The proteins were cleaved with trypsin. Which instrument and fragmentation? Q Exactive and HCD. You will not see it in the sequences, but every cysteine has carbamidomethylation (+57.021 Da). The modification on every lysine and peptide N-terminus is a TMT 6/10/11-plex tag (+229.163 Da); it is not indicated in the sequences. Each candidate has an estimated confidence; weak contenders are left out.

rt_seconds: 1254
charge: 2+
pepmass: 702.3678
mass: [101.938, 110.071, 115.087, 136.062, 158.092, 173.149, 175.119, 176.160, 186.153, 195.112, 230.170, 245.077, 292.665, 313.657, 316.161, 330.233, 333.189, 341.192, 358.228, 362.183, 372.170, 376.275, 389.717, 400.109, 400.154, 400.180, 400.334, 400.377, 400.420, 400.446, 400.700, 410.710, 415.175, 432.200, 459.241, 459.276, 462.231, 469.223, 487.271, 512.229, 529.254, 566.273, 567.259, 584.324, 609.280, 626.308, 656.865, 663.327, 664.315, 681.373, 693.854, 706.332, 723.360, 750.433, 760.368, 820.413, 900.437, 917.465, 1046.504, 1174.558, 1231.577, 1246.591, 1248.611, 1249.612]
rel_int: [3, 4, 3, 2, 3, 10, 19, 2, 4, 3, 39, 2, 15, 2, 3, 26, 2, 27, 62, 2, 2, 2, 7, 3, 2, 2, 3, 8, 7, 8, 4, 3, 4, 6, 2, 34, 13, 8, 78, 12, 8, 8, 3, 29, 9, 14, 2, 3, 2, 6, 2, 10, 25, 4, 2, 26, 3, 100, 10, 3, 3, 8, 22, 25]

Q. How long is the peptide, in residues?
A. Residues: 10.

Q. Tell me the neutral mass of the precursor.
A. Evaluating 2 × (m/z − 1.00728) gives 1402.721 Da.

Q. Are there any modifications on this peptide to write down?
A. No modification to report.

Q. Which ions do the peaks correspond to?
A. y1 +R at 175.119, y3 +PC at 432.200, y4 +P at 529.254, y5 +P at 626.308, y5^2+ at 313.657, y6 +P at 723.360, y6^2+ at 362.183, y7 +P at 820.413, y7^2+ at 410.710, y8 +P at 917.465, y9 +E at 1046.504, b1 +Q at 358.228, b2 +E at 487.271, b3 +P at 584.324, b4 +P at 681.373, y1-NH3 at 158.092, y3-NH3 at 415.175, y4-NH3 at 512.229, y5-NH3 at 609.280, y6-NH3 at 706.332, y8-NH3 at 900.437, a1 at 330.233, a2 at 459.276, precursor-NH3^2+ at 693.854, internal PP at 195.112, intact tag at 230.170

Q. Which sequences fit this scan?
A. QEPPPPPPCR
Confidence: 99%

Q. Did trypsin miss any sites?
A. Missed cleavages: none.